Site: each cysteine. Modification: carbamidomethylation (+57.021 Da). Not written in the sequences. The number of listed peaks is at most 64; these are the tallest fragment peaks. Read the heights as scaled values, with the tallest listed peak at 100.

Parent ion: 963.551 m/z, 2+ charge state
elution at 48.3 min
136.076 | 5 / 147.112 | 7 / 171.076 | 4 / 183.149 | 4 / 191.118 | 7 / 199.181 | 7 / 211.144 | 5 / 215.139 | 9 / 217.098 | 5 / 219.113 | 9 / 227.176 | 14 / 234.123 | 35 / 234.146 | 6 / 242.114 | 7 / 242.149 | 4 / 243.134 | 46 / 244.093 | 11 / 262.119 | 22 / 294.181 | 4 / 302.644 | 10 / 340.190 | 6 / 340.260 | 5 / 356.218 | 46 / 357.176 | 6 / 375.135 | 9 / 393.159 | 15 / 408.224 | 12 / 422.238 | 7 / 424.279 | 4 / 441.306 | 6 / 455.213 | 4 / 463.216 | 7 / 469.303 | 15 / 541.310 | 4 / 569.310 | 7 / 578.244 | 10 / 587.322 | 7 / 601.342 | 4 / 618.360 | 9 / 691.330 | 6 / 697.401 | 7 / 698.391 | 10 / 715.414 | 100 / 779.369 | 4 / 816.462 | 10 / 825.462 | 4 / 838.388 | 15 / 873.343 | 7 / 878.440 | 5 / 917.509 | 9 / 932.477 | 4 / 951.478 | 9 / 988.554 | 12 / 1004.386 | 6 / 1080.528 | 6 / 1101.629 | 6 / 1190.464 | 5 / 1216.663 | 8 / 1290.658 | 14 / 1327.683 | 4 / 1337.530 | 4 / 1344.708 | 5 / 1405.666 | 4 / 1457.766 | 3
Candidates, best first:
#1 LELLLQDLATTPPINFK, probability 99%
Modifications: none
Calculated mass: 1925.0874 Da
Bonds covered: 14 of 16
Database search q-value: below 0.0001
From protein: Sorting nexin 6 (EmuJ_000380100, A0A068Y2L7)
Residues whose order the peaks leave open: L1-E2, P13-I14
Fragment annotation:
- y1, 147.112
- y2, 294.181
- y3, 408.224
- y5, 618.360
- y6, 715.414
- y7, 816.462
- y8, 917.509
- y9, 988.554
- y10, 1101.629
- y11, 1216.663
- y12, 1344.708
- b2, 243.134
- b3, 356.218
- b4, 469.303
- y6-NH3, 698.391
- y12-NH3, 1327.683
- a2, 215.139
- a4, 441.306
- PI-CO internal, 183.149
- LL-CO internal, 199.181
- PI internal, 211.144
- LL internal, 227.176
- NF-CO internal, 234.123
- LQ internal, 242.149
- QD internal, 244.093
- NF internal, 262.119
- LLL internal, 340.260
- LQD internal, 357.176
- PPIN internal, 422.238
- PPINF internal, 569.310
Apparently also in the isolation window: FAADGEFWMSMDDFMK/2 at m/z 964.39, with b2 219.113, y7 873.343, y8 1004.386, y9 1190.464, y10 1337.530

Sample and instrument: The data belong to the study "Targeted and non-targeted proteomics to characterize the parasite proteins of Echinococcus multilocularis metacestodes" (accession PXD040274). Organism(s): Echinococcus multilocularis. Sample details: material: metacestode vesicle tissue; method: nanoLC C18, Q Exactive, data-dependent label-free. The proteins underwent trypsin digestion. The peptide ions were fragmented by HCD.